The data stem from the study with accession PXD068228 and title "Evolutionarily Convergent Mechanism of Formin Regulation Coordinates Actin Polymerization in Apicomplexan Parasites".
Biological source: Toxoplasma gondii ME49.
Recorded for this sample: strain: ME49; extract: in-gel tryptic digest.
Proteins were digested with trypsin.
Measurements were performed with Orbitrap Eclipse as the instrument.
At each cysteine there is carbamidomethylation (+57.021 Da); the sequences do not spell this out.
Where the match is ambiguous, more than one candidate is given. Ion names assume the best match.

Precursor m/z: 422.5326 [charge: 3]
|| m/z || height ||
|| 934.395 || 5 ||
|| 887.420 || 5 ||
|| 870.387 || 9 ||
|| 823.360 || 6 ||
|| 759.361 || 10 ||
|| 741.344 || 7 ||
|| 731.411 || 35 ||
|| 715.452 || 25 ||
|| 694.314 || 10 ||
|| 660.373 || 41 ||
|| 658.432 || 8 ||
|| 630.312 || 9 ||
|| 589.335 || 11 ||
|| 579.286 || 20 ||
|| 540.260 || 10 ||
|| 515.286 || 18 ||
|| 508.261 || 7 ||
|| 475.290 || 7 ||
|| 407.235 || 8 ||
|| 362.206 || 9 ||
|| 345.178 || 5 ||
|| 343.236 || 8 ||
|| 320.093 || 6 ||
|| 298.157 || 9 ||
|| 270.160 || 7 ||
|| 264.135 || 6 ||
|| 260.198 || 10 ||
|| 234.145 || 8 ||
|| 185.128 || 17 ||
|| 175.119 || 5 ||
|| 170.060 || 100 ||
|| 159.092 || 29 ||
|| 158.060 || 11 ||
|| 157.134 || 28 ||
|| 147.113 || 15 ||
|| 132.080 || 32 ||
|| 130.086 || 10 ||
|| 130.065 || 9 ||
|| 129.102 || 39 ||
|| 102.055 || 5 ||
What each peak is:
147.113	y(1) +K
260.198	y(2) +L
407.235	y(3) +M(ox)
579.286	y(5) +GD
694.314	y(6) +D
823.360	y(7) +E
540.260	y(9)^2 +KQ
129.102	y(1)-H2O
130.086	y(1)-NH3
343.236	y(3)-CH4SO
515.286	y(5)-CH4SO
630.312	y(6)-CH4SO
759.361	y(7)-CH4SO
887.420	y(8)-CH4SO
934.395	y(8)-NH3
508.261	y(9)-CH4SO^2
298.157	b(2)-NH3
320.093	int. GDM(ox)
102.055	immonium E
159.092	immonium W
Peptide call: WKQEDGDM(ox)LK
Conf.: near certain
Precursor mass error: +0.1 ppm
Bond coverage: 7 of 9
Precursor neutral mass: 1264.576 Da
Likely interfering peptide: LAANLQSK (2+, m/z 422.75): b(2) 185.128, y(2) 234.145, y(3) 362.206, y(4) 475.290, y(5) 589.335, y(6) 660.373, y(7) 731.411